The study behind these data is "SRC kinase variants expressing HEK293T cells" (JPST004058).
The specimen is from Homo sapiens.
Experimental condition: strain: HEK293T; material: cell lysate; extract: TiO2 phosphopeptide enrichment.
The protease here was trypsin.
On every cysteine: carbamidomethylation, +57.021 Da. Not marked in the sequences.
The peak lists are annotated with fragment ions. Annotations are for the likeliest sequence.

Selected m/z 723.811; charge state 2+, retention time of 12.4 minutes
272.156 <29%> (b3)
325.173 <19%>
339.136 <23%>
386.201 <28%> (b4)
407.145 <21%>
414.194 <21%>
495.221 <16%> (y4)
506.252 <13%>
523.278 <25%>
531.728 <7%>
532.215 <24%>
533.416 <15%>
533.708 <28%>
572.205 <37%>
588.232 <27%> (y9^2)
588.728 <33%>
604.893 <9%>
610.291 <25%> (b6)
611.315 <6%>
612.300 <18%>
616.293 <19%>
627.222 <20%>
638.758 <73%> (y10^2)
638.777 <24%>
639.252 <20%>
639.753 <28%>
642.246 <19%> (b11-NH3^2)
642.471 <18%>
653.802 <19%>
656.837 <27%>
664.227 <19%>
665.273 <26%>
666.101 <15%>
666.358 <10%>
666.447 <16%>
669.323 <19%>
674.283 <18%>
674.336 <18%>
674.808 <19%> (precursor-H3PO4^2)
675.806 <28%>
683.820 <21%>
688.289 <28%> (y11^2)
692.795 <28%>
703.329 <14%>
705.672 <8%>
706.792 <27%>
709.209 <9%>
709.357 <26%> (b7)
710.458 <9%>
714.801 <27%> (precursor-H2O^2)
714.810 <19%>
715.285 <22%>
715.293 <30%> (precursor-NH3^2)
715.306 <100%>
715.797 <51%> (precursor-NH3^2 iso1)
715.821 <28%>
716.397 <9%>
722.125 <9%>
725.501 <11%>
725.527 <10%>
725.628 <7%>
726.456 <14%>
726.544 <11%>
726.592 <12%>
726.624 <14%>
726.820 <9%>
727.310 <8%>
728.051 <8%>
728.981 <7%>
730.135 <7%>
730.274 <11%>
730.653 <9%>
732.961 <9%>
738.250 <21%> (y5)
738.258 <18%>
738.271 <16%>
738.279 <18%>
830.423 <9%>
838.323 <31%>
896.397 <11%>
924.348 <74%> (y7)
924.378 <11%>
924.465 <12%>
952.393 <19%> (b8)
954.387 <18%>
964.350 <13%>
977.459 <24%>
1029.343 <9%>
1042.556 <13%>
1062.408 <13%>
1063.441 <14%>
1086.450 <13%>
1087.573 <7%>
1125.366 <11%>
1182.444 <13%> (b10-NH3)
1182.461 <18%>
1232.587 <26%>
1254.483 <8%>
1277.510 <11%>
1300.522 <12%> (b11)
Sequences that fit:
#1 AVTNHSVY[Phospho]CSTK - 0.99
Calculated mass: 1445.6010 Da; Intensity explained: 28%; Cleavages seen: 9 of 11; From protein: L-xylulose reductase (DCXR, Q7Z4W1); Protein positions: 142-153; Order not shown by the fragments: C9-T11